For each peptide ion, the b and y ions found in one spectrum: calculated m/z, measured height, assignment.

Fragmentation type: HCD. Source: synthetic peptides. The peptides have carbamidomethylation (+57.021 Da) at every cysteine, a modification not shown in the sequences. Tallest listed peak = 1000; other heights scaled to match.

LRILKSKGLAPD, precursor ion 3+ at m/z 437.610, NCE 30
134.045, 80 = y1+;
231.098, 640 = y2+;
270.192, 30 = b2+;
302.135, 20 = y3+;
383.277, 30 = b3+;
420.295, 50 = b7++;
448.806, 20 = b8++;
496.361, 100 = b4+;
505.348, 80 = b9++;
540.866, 1000 = b10++;
624.456, 50 = b5+;
687.367, 30 = y7+;
839.583, 30 = b7+

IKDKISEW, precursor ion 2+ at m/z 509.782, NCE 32
205.097, 690 = y1+;
242.186, 150 = b2+;
334.140, 30 = y2+;
357.213, 300 = b3+;
407.737, 50 = b7++;
421.172, 60 = y3+;
453.240, 640 = y7++;
485.308, 220 = b4+;
534.256, 40 = y4+;
598.392, 110 = b5+;
662.351, 130 = y5+;
685.424, 70 = b6+;
777.378, 1000 = y6+;
814.467, 320 = b7+;
905.473, 670 = y7+

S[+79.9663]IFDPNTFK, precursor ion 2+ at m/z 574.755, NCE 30
147.113, 110 = y1+;
281.090, 50 = b2+;
294.181, 60 = y2+;
303.666, 40 = y5++;
395.229, 50 = y3+;
434.714, 60 = y7++;
509.272, 30 = y4+;
606.325, 1000 = y5+;
721.352, 380 = y6+;
868.420, 750 = y7+;
981.504, 30 = y8+

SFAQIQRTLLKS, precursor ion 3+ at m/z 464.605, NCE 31
106.050, 60 = y1+;
234.145, 320 = y2+;
235.108, 380 = b2+;
306.145, 50 = b3+;
347.229, 70 = y3+;
359.235, 10 = y6++;
423.264, 50 = y7++;
434.203, 30 = b4+;
479.806, 160 = y8++;
543.835, 220 = y9++;
579.354, 1000 = y10++;
652.888, 70 = y11++;
717.462, 40 = y6+;
845.520, 100 = y7+;
958.604, 150 = y8+;
1045.579, 10 = b9+

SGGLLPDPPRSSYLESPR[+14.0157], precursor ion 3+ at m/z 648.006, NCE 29
202.082, 50 = b3+;
315.166, 130 = b4+;
428.250, 50 = b5+;
651.844, 1000 = y11++;
709.357, 10 = y12++;
757.884, 530 = y13++;
814.426, 140 = y14++;
899.478, 20 = y16++